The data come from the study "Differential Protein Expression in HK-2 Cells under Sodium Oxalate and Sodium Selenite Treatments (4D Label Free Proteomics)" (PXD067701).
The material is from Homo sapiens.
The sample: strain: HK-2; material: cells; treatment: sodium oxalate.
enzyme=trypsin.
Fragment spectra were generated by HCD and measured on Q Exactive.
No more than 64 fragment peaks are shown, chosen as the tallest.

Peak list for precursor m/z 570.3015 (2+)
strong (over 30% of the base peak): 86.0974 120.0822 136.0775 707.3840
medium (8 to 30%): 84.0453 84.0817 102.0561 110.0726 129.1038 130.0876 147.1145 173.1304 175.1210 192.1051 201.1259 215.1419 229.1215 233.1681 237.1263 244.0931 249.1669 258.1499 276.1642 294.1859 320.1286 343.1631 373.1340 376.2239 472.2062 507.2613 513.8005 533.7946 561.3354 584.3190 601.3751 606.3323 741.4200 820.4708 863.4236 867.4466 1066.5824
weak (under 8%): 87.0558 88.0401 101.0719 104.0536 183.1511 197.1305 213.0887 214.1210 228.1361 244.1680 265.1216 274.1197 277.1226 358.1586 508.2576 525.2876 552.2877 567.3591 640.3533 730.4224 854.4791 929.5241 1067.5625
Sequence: GDFLTVMTQK - 99%
Modifications: none; Molecular formula: C50H82N12O16S; Error: +16.8 ppm; Protein match: Centrin-2 (CETN2, P41208); Protein positions: 87-96; Organism: Homo sapiens; Neutral mass: 1138.588 Da
Assignments:
mz,ion
147.1145,y1
376.2239,y3
507.2613,y4
606.3323,y5
707.3840,y6
820.4708,y7
320.1286,b3
129.1038,y1-H2O
130.0876,y1-NH3
258.1499,y2-NH3
84.0453,immonium Q-NH3
84.0817,immonium K-NH3
86.0974,immonium L/I
88.0401,immonium D
101.0719,immonium Q
104.0536,immonium M
120.0822,immonium F